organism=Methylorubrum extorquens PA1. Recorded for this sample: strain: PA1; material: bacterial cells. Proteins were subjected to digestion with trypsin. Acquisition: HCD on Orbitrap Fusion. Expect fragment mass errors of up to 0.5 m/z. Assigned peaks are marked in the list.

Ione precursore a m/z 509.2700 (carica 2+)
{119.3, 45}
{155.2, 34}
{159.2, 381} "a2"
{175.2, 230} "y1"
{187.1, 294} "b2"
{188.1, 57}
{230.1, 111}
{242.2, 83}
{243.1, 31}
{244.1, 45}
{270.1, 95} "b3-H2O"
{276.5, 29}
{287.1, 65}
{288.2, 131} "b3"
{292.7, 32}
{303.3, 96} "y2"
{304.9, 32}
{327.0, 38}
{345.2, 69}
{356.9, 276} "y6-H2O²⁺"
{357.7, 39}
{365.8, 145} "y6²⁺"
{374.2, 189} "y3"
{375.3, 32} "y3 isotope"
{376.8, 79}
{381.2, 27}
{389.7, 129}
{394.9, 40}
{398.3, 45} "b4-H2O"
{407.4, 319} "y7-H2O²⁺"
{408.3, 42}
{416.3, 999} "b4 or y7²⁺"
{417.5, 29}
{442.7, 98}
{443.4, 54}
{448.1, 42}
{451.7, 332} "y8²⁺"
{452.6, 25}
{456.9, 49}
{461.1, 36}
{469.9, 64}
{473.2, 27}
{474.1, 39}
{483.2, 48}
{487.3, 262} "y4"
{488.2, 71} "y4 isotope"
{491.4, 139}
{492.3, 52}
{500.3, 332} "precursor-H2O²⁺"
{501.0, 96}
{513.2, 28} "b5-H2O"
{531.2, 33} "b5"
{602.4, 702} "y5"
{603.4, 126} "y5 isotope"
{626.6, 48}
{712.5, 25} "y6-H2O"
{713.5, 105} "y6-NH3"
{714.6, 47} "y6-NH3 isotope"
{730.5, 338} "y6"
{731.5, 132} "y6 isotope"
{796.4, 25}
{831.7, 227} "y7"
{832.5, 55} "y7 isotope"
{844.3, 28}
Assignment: DATQDLAKR
Conf.: confident, 99%
Modifications: none
Mass error: +0.4 ppm
Share of listed intensity explained: 76%
Cleavages seen: 8 of 8
Protein's organism: Methylorubrum extorquens